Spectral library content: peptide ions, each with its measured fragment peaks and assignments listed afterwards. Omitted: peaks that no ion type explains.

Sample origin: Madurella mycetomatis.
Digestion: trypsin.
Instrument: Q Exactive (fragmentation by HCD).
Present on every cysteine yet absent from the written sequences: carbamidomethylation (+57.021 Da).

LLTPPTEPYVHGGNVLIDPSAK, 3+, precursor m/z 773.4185
m/z 147.113 I 93 = y1+
m/z 167.081 I 45 = int. PS-H2O
m/z 171.113 I 168 = int. TP-CO
m/z 181.097 I 153 = int. TP-H2O
m/z 185.092 I 71 = int. PS
m/z 199.108 I 126 = int. TP
m/z 199.180 I 302 = a2+
m/z 218.150 I 176 = y2+
m/z 227.175 I 245 = b2+
m/z 233.128 I 44 = int. PY-CO
m/z 238.118 I 74 = int. PSA-H2O
m/z 256.128 I 87 = int. PSA
m/z 261.123 I 69 = int. PY
m/z 278.150 I 44 = int. TPP-H2O
m/z 287.171 I 45 = y3-H2O+
m/z 296.161 I 45 = int. TPP
m/z 305.182 I 123 = y3+
m/z 310.140 I 126 = int. PTE-H2O
m/z 328.149 I 108 = int. PTE
m/z 384.225 I 102 = y4-H2O+
m/z 402.234 I 999 = y4+
m/z 425.202 I 142 = int. PPTE
m/z 517.261 I 109 = y5+
m/z 604.325 I 52 = y12++
m/z 630.344 I 58 = y6+
m/z 685.318 I 45 = int. PPTEPY
m/z 743.432 I 82 = y7+
m/z 783.910 I 53 = y15++
m/z 947.482 I 272 = y18++
m/z 1070.580 I 127 = y11+
m/z 1207.643 I 98 = y12+
Match confidence: 99%

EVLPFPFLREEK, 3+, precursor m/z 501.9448
m/z 147.112 I 39 = y1+
m/z 183.149 I 50 = int. LP-CO
m/z 201.123 I 508 = a2+
m/z 211.108 I 66 = b2-H2O+
m/z 211.143 I 56 = int. LP
m/z 217.133 I 829 = int. PF-CO
m/z 229.118 I 142 = b2+
m/z 245.128 I 222 = int. PF
m/z 258.145 I 44 = y2-H2O+
m/z 276.155 I 36 = y2+
m/z 358.212 I 15 = int. LPF
m/z 387.191 I 23 = y3-H2O+
m/z 411.228 I 23 = y6++
m/z 450.749 I 21 = y7-H2O++
m/z 451.241 I 16 = y7-NH3++
m/z 459.755 I 251 = y7++
m/z 514.315 I 59 = int. PFLR
m/z 533.292 I 21 = y8++
m/z 544.273 I 30 = y4-NH3+
m/z 561.300 I 55 = y4+
m/z 581.819 I 17 = y9++
m/z 643.355 I 59 = int. PFLRE
m/z 656.376 I 24 = y5-H2O+
m/z 657.362 I 39 = y5-NH3+
m/z 674.382 I 136 = y5+
m/z 772.399 I 117 = int. PFLREE
m/z 803.445 I 31 = y6-H2O+
m/z 804.426 I 47 = y6-NH3+
m/z 821.450 I 290 = y6+
m/z 900.500 I 36 = y7-H2O+
m/z 901.483 I 89 = y7-NH3+
m/z 918.503 I 999 = y7+
m/z 1065.568 I 102 = y8+
m/z 1162.619 I 24 = y9+
Match confidence: 99%

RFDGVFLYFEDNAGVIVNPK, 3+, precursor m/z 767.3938
m/z 147.112 I 256 = y1+
m/z 213.161 I 171 = int. VI
m/z 226.157 I 134 = y2-H2O+
m/z 228.134 I 111 = int. AGV
m/z 244.166 I 427 = y2+
m/z 283.145 I 213 = int. YF-CO
m/z 311.136 I 135 = int. YF
m/z 341.181 I 258 = y3-NH3+
m/z 358.208 I 469 = y3+
m/z 419.204 I 399 = b3+
m/z 457.278 I 242 = y4+
m/z 570.362 I 298 = y5+
m/z 575.293 I 263 = b5+
m/z 722.360 I 757 = b6+
m/z 726.446 I 401 = y7+
m/z 807.449 I 407 = a7+
m/z 835.445 I 999 = b7+
m/z 970.508 I 515 = a8+
m/z 998.506 I 627 = b8+
Match confidence: 99%